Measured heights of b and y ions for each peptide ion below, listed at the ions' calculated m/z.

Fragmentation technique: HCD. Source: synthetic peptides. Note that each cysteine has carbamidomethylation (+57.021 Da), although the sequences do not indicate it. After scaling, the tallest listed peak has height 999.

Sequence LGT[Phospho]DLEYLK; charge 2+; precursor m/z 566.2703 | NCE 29
780.414   999 (y6), 147.113   879 (y1), 171.113   819 (b2),
1018.449   819 (y8), 665.387   719 (y5), 423.260   609 (y3),
552.303   589 (y4), 260.197   420 (y2), 352.127   200 (b3),
467.154   180 (b4)

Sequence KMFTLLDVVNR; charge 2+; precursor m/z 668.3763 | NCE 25
1076.610   999 (y9), 715.410   886 (y6), 1207.650   717 (y10),
602.326   605 (y5), 487.299   535 (y4), 929.541   493 (y8),
621.343   408 (b5), 260.143   380 (b2), 828.494   352 (y7),
407.211   310 (b3), 849.454   281 (b7), 734.427   239 (b6),
388.230   155 (y3), 508.259   141 (b4), 175.119   127 (y1),
604.329   113 (y10 2+), 289.162   99 (y2), 311.175   70 (b5 2+),
948.522   56 (b8), 1047.591   56 (b9), 1161.634   42 (b10),
538.809   28 (y9 2+)

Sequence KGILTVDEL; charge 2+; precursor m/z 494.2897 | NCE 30
132.102   999 (y1), 727.435   899 (b7), 856.477   879 (b8),
412.292   460 (b4), 612.408   450 (b6), 513.340   330 (b5),
299.208   170 (b3), 376.171   90 (y3), 261.145   70 (y2),
186.124   30 (b2), 364.221   20 (b7 2+), 576.288   20 (y5)

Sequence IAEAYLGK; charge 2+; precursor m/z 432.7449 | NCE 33
751.398   999 (y7), 317.218   839 (y3), 204.134   759 (y2),
680.361   659 (y6), 185.128   519 (b2), 551.319   490 (y5),
147.113   380 (y1), 480.282   380 (y4), 314.171   90 (b3),
548.271   80 (b5), 385.208   60 (b4), 276.163   20 (y5 2+)

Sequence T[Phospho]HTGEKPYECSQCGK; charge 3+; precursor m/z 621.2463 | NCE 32
772.329   999 (y13 2+), 739.286   549 (y6), 868.329   500 (y7),
564.726   490 (y9 2+), 1128.445   480 (y9), 579.255   310 (y5),
204.134   270 (y2), 364.165   270 (y3), 721.806   270 (y12 2+),
1031.392   260 (y8), 628.774   170 (y10 2+), 492.223   100 (y4),
319.080   80 (b2), 562.226   80 (b9 2+), 693.295   60 (y11 2+)